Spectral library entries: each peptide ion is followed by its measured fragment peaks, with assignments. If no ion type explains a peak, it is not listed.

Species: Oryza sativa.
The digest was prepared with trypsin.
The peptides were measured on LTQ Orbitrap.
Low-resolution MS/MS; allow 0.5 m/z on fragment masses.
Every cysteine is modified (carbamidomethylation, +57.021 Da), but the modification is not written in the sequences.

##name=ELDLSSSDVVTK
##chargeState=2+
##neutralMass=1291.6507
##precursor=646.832
peak_mz|int|annotation
215.20|56|a2
243.11|90|b2
248.16|103|y2
340.25|80|b3-H2O
347.33|85|y3
358.25|56|b3
443.17|89|a4
446.39|175|y4
453.11|136|b4-H2O
525.91|85|y10^2+
540.34|239|b5-H2O
561.40|95|y5
735.40|760|y7
736.41|130|y7 iso1
822.43|999|y8
935.44|189|y9
1027.41|144|b10-H2O
1045.40|432|b10
1050.58|377|y10
How sure: 0.99